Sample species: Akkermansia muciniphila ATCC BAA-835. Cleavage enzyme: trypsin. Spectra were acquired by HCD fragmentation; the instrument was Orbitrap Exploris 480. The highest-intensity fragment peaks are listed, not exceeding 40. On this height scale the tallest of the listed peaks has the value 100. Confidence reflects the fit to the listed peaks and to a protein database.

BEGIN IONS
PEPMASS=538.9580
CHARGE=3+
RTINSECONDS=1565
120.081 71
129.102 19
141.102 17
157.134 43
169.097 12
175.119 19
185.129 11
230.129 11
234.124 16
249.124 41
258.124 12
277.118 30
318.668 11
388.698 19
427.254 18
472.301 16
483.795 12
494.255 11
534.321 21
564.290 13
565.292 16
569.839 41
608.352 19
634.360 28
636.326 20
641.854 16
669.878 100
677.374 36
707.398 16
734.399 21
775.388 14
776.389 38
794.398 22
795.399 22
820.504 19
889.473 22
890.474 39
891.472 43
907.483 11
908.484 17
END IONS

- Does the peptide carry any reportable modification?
  No, nothing to report.

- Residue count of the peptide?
  It has 15 residues.

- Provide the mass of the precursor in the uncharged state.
  1613.852 Da = 3 × (m/z − 1.00728).

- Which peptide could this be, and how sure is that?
  FEAEATLGPLASPRR
Certainty: 0.99

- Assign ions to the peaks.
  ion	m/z
y13²⁺	669.88
F immonium	120.08
int(LA-CO)	157.13
a2	249.12
y11²⁺	569.84
b2	277.12
y12²⁺	634.36
y14²⁺	734.40
y10²⁺	534.32
y1	175.12
y8²⁺	427.25
y9²⁺	483.80
int(LA)	185.13

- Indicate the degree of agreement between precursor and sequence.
  The calculated m/z is 538.9581, so the error is -0.2 ppm.

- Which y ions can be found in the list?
  y1, y8, y9, y10, y11, y12, y13 and y14.